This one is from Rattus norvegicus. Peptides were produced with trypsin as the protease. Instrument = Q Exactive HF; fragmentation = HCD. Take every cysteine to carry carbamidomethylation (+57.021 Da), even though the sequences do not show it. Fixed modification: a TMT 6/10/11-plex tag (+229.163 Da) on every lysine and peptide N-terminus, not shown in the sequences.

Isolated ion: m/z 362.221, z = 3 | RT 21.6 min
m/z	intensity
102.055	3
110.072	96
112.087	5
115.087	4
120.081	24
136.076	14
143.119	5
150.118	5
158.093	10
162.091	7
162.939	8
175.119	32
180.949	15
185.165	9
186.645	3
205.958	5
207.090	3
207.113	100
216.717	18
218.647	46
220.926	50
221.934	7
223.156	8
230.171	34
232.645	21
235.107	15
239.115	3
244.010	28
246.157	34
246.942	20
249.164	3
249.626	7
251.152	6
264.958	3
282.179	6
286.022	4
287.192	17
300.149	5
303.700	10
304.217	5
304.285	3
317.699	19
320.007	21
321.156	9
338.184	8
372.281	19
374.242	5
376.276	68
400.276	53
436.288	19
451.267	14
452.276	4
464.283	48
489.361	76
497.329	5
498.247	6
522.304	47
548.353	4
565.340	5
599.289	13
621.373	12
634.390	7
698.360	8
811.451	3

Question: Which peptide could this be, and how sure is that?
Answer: PHVALYR
ID confidence: 0.95

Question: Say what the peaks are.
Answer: immonium H 110.072, b(2) 464.283, y(4) 522.304, intact tag 230.171, y(1) 175.119, b(2)^2+ 232.645, b(4)^2+ 317.699, a(2) 436.288, y(3) 451.267, immonium Y 136.076, y(5) 621.373, y(1)-NH3 158.093, y(2)-NH3 321.156, y(2) 338.184, b(4) 634.390, b(3)^2+ 282.179, b(5)^2+ 374.242, immonium R-NH3 112.087

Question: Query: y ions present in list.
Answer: y1, y2, y3, y4 and y5.

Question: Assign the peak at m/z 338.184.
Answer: m/z 338.184 is assigned as y(2), that is, the last 2 residues (YR), charge 1+.

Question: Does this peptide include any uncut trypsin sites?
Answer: No, none.

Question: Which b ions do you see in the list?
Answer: b2, b3, b4 and b5.